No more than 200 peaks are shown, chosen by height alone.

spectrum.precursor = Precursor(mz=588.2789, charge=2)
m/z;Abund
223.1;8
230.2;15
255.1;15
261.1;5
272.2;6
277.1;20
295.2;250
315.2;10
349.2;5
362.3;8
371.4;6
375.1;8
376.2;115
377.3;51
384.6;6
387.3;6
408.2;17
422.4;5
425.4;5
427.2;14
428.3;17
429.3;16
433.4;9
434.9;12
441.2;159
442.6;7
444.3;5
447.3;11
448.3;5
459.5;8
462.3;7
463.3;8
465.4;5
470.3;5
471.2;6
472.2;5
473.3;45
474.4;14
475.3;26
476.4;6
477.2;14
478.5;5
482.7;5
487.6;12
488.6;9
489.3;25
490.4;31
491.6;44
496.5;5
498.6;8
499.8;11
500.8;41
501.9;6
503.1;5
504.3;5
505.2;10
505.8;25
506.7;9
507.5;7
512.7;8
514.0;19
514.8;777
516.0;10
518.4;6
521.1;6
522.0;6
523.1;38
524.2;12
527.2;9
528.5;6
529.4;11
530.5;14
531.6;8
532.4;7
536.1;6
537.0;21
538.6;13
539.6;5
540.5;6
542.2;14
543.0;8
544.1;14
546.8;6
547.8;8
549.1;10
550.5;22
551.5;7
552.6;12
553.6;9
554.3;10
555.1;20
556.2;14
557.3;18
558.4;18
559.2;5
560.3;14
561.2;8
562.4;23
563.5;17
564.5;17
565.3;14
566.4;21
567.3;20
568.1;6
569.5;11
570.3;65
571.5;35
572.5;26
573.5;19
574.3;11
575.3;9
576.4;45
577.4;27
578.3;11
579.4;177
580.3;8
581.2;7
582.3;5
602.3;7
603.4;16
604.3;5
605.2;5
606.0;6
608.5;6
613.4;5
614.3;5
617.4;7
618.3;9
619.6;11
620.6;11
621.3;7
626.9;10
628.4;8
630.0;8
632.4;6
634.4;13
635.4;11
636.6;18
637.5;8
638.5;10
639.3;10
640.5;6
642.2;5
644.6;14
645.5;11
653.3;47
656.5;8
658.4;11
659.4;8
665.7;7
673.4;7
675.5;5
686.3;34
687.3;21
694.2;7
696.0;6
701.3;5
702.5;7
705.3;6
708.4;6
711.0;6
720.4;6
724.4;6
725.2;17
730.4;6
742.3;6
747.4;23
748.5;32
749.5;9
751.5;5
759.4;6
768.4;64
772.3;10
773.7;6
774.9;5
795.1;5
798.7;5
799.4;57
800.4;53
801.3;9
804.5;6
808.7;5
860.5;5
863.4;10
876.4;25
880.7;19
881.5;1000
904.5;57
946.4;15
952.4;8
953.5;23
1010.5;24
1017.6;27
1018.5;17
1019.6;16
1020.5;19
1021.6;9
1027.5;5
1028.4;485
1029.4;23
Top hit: (tmt)-M(ox)FEDLFE - 98%
Modifications: a TMT 6/10/11-plex tag on the N-terminus and oxidation on M1
Molecular formula: C51[13C]4H79N8[15N]O17S
Error: +1.1 ppm
Share of listed intensity explained: 40%
Bonds covered: 5 of 6
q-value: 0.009
Protein: General transcription factor IIE subunit 1 (GTF2E1, P29083)
Protein's organism: Homo sapiens
Order not shown by the fragments: F2-E3
Explained peaks:
277.1 y2-H2O+
295.2 y2+
377.3 b1+
579.4 precursor-H2O++
653.3 b3+
768.4 b4+
799.4 y6+
881.5 b5+
1010.5 b6-H2O+
1028.4 b6+
1029.4 b6+ M+1

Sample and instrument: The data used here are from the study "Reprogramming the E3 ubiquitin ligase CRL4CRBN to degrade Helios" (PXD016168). The sample analysed here came from Homo sapiens. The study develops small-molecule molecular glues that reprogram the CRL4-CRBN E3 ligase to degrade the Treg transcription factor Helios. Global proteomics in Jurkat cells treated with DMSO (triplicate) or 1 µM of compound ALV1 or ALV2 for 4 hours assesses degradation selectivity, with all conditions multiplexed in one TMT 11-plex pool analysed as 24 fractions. Conditions of this sample: run type: fraction series; strain: Jurkat; material: cells; health: T-cell acute lymphoblastic leukemia cell line; time: 4 hours; tmt channels: vehicle (DMSO) x3, ALV1 1 µM, ALV2 1 µM; fraction: 3. Enzyme: trypsin. Instrument: Orbitrap Fusion Lumos (fragmentation by CID). Fragment m/z values are accurate only to about 0.5.